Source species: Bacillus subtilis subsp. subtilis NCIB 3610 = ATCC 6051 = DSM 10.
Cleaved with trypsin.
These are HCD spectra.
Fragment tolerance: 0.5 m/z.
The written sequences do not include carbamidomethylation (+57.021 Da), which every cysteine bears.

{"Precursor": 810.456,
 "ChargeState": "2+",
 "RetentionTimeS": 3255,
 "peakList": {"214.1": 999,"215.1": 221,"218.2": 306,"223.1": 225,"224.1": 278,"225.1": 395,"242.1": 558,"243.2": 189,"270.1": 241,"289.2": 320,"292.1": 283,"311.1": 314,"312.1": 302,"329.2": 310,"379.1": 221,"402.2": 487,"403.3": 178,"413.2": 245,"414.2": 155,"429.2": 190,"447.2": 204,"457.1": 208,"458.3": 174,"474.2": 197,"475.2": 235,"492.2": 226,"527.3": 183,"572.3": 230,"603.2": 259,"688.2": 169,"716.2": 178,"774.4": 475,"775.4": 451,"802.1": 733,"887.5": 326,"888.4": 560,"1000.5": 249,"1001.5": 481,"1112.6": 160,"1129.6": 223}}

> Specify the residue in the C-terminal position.
That is lysine (K).

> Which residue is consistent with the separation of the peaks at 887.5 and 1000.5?
The difference is 113.0, which corresponds to leucine or isoleucine (L/I), residue mass 113.1.

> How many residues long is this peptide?
A total of 15 residues.

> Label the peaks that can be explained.
y2 +AK at 218.2; y3 +A at 289.2; y4 +L at 402.2; y6 +AV at 572.3; y8 +SD at 774.4; y9 +L at 887.5; y10 +L at 1000.5; b2 +QL at 242.1; b3 +S at 329.2; b4 +Y at 492.2; b2-H2O at 224.1; b2-NH3 at 225.1; b3-H2O at 311.1; b4-H2O at 474.2; b4-NH3 at 475.2; b5-NH3 at 603.2; b6-NH3 at 716.2; a2 at 214.1; y4+i at 403.3

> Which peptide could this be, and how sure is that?
QLSYQLLSDAVLAAK (confidence 0.99)